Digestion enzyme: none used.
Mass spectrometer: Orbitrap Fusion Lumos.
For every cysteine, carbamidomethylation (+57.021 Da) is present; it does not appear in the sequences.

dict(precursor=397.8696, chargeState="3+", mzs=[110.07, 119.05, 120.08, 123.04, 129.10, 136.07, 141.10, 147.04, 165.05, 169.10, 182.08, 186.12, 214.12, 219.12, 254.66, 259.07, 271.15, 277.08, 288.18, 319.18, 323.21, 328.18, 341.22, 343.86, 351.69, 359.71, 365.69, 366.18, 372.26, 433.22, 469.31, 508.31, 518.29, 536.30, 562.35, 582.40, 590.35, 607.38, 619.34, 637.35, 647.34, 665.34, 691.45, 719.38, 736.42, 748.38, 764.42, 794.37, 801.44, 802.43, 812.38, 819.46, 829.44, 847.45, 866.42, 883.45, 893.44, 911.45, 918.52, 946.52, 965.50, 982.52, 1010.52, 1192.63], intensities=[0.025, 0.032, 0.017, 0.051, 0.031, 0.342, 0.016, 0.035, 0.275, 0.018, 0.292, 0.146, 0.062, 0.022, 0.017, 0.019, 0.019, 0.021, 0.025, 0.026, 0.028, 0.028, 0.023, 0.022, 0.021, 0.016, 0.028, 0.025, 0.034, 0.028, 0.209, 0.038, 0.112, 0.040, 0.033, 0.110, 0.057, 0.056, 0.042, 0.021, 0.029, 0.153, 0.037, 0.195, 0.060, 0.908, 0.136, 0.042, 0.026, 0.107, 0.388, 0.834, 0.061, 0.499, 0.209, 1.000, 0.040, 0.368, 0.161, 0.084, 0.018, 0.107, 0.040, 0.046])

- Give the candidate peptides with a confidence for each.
    RNKHEM[Oxidation]VVY, probability 99%

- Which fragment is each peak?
  * 110.07 = immonium H
* 136.07 = immonium Y
* 182.08 = y1
* 271.15 = b2
* 508.31 = a4
* 518.29 = b4-H2O
* 536.30 = b4
* 637.35 = a5
* 647.34 = b5-H2O
* 665.34 = b5
* 748.38 = b6-CH4SO
* 794.37 = b6-H2O
* 812.38 = b6
* 847.45 = b7-CH4SO
* 883.45 = a7
* 893.44 = b7-H2O
* 911.45 = b7
* 946.52 = b8-CH4SO
* 982.52 = a8
* 1010.52 = b8

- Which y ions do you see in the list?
  y1.

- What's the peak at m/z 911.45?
  The m/z 911.45 peak is b7, meaning the first 7 residues (RNKHEMV), charge 1+.

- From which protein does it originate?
  Coatomer subunit gamma-1 (COPG1, Q9Y678, Homo sapiens), residues 260 to 268.

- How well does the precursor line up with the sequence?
  The error is +0.3 ppm relative to the theoretical m/z of 397.8695.